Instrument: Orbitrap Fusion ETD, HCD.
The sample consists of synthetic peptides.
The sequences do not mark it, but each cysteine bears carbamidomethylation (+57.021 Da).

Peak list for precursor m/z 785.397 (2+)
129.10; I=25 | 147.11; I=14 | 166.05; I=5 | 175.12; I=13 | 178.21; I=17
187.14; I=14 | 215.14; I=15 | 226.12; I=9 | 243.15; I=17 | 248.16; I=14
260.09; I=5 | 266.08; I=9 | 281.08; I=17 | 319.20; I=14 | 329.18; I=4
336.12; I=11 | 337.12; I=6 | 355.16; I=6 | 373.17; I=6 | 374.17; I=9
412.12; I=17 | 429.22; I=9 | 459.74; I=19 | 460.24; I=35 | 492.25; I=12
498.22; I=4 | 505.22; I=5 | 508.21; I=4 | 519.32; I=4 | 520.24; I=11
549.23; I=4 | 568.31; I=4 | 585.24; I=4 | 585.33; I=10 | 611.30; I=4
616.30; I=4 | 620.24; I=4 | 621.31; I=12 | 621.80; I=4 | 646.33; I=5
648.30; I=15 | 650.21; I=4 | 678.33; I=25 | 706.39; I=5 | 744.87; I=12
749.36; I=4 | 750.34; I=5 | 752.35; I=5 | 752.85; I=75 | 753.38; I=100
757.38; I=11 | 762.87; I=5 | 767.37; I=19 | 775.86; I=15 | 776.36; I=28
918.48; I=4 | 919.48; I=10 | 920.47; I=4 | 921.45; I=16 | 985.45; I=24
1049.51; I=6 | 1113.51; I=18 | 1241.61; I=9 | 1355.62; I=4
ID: TLNKQGMM(+15.99)MSIATK
Match confidence: tentative
Runners-up: TLNKQGM(+15.99)MMSIATK (speculative); TLNKQGMMM(+15.99)SIATK (speculative)
Observed mass: 1568.779 Da
Identified fragments for the first candidate: 129.10 y(1)-H2O, 147.11 y(1), 187.14 a(2), 215.14 b(2), 248.16 y(2), 319.20 y(3), 329.18 b(3), 519.32 y(5), 568.31 b(5)-NH3, 585.33 b(5), 621.31 y(11)++, 621.80 y(11)++ M+1, 646.33 y(12)-CH4SO++, 678.33 y(12)++, 921.45 y(9)-CH4SO, 985.45 y(9), 1049.51 y(10)-CH4SO, 1113.51 y(10), 1241.61 y(11)